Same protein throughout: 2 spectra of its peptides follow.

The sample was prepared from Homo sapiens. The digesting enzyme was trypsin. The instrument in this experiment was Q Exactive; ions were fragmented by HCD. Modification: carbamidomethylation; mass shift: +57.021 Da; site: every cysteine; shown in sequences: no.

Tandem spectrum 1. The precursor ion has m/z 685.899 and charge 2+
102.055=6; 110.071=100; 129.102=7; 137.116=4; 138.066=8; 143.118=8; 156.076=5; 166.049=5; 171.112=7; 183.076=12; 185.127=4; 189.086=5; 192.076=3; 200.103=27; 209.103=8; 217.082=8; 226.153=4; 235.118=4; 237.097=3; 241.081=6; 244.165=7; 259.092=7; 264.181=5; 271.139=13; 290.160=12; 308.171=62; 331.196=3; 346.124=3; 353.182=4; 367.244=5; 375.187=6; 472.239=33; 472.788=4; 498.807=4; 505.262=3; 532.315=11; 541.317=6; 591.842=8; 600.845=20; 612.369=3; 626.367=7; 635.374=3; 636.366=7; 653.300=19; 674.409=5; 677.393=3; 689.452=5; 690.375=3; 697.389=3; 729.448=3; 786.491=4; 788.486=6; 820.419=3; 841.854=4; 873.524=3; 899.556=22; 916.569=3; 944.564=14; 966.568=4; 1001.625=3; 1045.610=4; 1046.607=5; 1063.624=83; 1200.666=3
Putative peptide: VAHPIRPKPPSAT
Match confidence: 0.99
Explained peaks: 110.071 [immonium H]; 1063.624 [y10]; 308.171 [b3]; 472.239 [y5]; 899.556 [b8]; 600.845 [y11++]; 290.160 [b3-H2O]; 532.315 [y10++]; 209.103 [int(AH)]; 143.118 [a2]; 591.842 [y11-H2O++]; 626.367 [b12++]; 636.366 [y12++]; 171.112 [b2]; 375.187 [y4]; 102.055 [y1-H2O]; 1046.607 [y10-H2O iso1]; 674.409 [b6]; 367.244 [int(PIR)]; 498.807 [b9++]; 1045.610 [y10-H2O]; 226.153 [int(PK)]; 235.118 [int(HP)]; 966.568 [y9]; 353.182 [int(PPSA)]; 697.389 [y7]

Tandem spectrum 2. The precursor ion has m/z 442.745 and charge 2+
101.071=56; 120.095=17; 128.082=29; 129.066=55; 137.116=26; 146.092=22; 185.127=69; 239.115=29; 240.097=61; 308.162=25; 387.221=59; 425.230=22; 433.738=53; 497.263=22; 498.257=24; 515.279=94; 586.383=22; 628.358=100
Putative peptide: QQLQTTR[Label:13C(6)15N(4)]
Match confidence: 0.99
Explained peaks: 628.358 [y5]; 515.279 [y4]; 185.127 [y1]; 240.097 [b2-NH3]; 387.221 [y3]; 101.071 [a1]; 433.738 [parent-H2O++]; 239.115 [b2-H2O]; 498.257 [y4-NH3]; 497.263 [y4-H2O]

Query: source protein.
Pre-mRNA-processing factor 19 (PRPF19, Q9UMS4).

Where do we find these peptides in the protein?
VAHPIRPKPPSAT (57-69), QQLQTTR (94-100).

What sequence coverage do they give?
20 of 504 residues; coverage 4%.